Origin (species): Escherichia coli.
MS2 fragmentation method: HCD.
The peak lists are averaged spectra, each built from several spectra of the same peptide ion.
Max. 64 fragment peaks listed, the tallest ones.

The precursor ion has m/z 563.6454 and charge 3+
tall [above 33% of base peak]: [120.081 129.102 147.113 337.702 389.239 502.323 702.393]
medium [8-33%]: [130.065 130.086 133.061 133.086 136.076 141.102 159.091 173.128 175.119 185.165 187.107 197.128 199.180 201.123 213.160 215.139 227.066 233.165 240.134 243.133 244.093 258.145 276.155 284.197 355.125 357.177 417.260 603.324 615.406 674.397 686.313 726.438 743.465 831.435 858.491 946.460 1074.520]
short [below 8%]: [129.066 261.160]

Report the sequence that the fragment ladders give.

In neutral form, the 3+ precursor at m/z 563.6454 has a mass of 1687.914 Da.

y ladder, read from the C-terminal end, beginning with water plus a proton (19.018):
y1 147.113: +128.095 = K
y2 276.155: +129.042 = E
y3 389.239: +113.084 = L/I
y4 502.323: +113.084 = L/I
y5 615.406: +113.083 = L/I
y6 743.465: +128.059 = Q
y7 858.491: +115.026 = D
Last y -> MH+ (whole peptide): 830.43 = an unread stretch

b ladder, starting at 1.007 for a proton, read from the N-terminus:
b2 261.160: +260.153 = a gap that may be F + L/I (this step gives no order)
b3 417.260: +156.100 = R
b? 603.324: +186.064 = a gap that may be W, or A + D, or E + G (this step gives no order)
b? 702.393: +99.069 = V
b? 831.435: +129.042 = E
b? 946.460: +115.025 = D
b? 1074.520: +128.060 = Q

Together the steps give [260.153 Da]R[186.064 Da]VEDQLLLEK, with each open stretch written as its mass. L is written for L/I.

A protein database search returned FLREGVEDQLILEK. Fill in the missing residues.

Gap 260.153 -> FL (260.152)
Gap 186.064 -> EG (186.064)
Total: 1687.914 Da calculated, 1687.914 Da from the precursor.

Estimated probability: 0.99
What each peak is:
imm(F) 120.081
y1-H2O 129.102
y1-NH3 130.086
y1 147.113
int LE-CO 215.139
a2 233.165
int LE 243.133
int DQ 244.093
y2-H2O 258.145
b2 261.160
y2 276.155
int DQL 357.177
y3 389.239
b3 417.260
y4 502.323
b5 603.324
y5 615.406
a6 674.397
b6 702.393
y6-NH3 726.438
y6 743.465
b7 831.435
y7 858.491
b8 946.460
b9 1074.520